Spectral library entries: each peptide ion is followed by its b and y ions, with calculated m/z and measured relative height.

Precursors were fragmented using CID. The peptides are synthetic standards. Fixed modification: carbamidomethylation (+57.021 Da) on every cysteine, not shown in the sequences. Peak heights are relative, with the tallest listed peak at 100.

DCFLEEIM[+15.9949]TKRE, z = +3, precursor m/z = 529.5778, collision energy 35
MZ 276.065; ab 9; ion b2+
MZ 423.133; ab 4; ion b3+
MZ 461.737; ab 6; ion y7++
MZ 582.800; ab 23; ion y9++
MZ 656.334; ab 100; ion y10++

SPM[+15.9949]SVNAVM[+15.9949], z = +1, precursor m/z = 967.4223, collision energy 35
MZ 332.127; ab 4; ion b3+
MZ 419.159; ab 2; ion b4+
MZ 450.202; ab 11; ion y4+
MZ 518.228; ab 14; ion b5+
MZ 549.270; ab 2; ion y5+
MZ 632.271; ab 24; ion b6+
MZ 636.302; ab 6; ion y6+
MZ 703.308; ab 43; ion b7+
MZ 783.338; ab 13; ion y7+
MZ 802.376; ab 100; ion b8+
MZ 880.390; ab 2; ion y8+

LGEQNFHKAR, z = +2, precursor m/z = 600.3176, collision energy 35
MZ 175.119; ab 18; ion y1+
MZ 246.156; ab 45; ion y2+
MZ 300.155; ab 6; ion b3+
MZ 374.251; ab 64; ion y3+
MZ 386.714; ab 6; ion y6++
MZ 413.696; ab 6; ion b7++
MZ 428.214; ab 9; ion b4+
MZ 450.744; ab 58; ion y7++
MZ 511.310; ab 94; ion y4+
MZ 513.262; ab 24; ion b9++
MZ 515.265; ab 67; ion y8++
MZ 542.257; ab 85; ion b5+
MZ 543.776; ab 100; ion y9++
MZ 658.378; ab 52; ion y5+
MZ 689.325; ab 6; ion b6+
MZ 772.421; ab 70; ion y6+
MZ 826.384; ab 48; ion b7+
MZ 900.480; ab 30; ion y7+
MZ 954.479; ab 45; ion b8+
MZ 1025.516; ab 27; ion b9+
MZ 1029.522; ab 9; ion y8+
MZ 1086.544; ab 3; ion y9+

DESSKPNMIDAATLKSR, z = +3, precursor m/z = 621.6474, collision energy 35
MZ 245.077; ab 14; ion b2+
MZ 252.169; ab 1; ion y4++
MZ 262.151; ab 6; ion y2+
MZ 302.692; ab 13; ion y5++
MZ 332.109; ab 3; ion b3+
MZ 338.211; ab 6; ion y6++
MZ 373.730; ab 24; ion y7++
MZ 390.246; ab 19; ion y3+
MZ 419.141; ab 3; ion b4+
MZ 431.243; ab 13; ion y8++
MZ 445.190; ab 4; ion b8++
MZ 487.785; ab 7; ion y9++
MZ 501.732; ab 3; ion b9++
MZ 503.330; ab 19; ion y4+
MZ 547.236; ab 6; ion b5+
MZ 553.305; ab 6; ion y10++
MZ 559.245; ab 21; ion b10++
MZ 604.378; ab 45; ion y5+
MZ 610.327; ab 30; ion y11++
MZ 630.282; ab 1; ion b12++
MZ 644.289; ab 1; ion b6+
MZ 658.853; ab 100; ion y12++
MZ 675.415; ab 30; ion y6+
MZ 680.806; ab 4; ion b13++
MZ 722.901; ab 21; ion y13++
MZ 746.452; ab 25; ion y7+
MZ 758.332; ab 12; ion b7+
MZ 766.417; ab 26; ion y14++
MZ 801.396; ab 29; ion b15++
MZ 809.933; ab 63; ion y15++
MZ 844.912; ab 8; ion b16++
MZ 861.479; ab 48; ion y8+
MZ 874.454; ab 9; ion y16++
MZ 889.372; ab 22; ion b8+
MZ 974.563; ab 6; ion y9+
MZ 1002.456; ab 5; ion b9+
MZ 1105.603; ab 2; ion y10+
MZ 1117.483; ab 11; ion b10+
MZ 1188.520; ab 2; ion b11+
MZ 1259.557; ab 1; ion b12+
MZ 1316.699; ab 2; ion y12+
MZ 1473.689; ab 1; ion b14+